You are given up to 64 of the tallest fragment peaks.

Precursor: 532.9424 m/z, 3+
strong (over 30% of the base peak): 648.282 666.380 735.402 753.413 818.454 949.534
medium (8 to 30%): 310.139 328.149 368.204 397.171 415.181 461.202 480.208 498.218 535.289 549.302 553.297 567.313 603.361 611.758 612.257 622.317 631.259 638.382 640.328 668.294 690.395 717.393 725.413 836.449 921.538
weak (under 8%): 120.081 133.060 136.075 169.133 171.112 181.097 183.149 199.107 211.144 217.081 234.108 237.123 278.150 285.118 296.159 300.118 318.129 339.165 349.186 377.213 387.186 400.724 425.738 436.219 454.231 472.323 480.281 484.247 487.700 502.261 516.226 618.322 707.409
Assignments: 133.060 [y1 +N], 234.108 [y2 +T], 648.282 [y6], 211.144 [b2 +LP], 480.281 [b5 +PTA], 567.313 [b6 +S], 666.380 [b7 +V], 753.413 [b8 +S], 949.534 [b10 +PV], 217.081 [y2-NH3], 631.259 [y6-NH3], 549.302 [b6-H2O], 735.402 [b8-H2O], 183.149 [a2], 638.382 [a7], 725.413 [a8], 921.538 [a10], 171.112 [internal-PT-CO], 181.097 [internal-PT-H2O], 199.107 [internal-PT], 278.150 [internal-PPT-H2O], 296.159 [internal-PPT], 300.118 [internal-TES-H2O], 310.139 [internal-PTE-H2O], 318.129 [internal-TES], 328.149 [internal-PTE], 415.181 [internal-PTES], 454.231 [internal-PPTAS], 516.226 [internal-PTEST], 553.297 [internal-PPTASV]
Proposed peptide: LPPTASVSPVPTESTN
Match confidence: secure, 99%
Cleavages seen: 8 of 15 | Source protein: Nucleic acid binding protein (LOC102601596, M1CKN2) | Position in protein: 81-96 | Measured neutral mass: 1595.805 Da | Cleavage: one end was not made by the enzyme | Order taken from the database: L1-P2, P3-A5, P9-V10, P11-S14

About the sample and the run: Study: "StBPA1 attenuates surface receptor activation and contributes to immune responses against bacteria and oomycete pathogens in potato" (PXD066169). organism=Solanum tuberosum. Conditions of this sample: material: recombinant protein (GST-StBPA) in vitro kinase reaction; treatment: MBP-StBAK1 kinase domain. Digestion protease: trypsin. These spectra were measured on Q Exactive.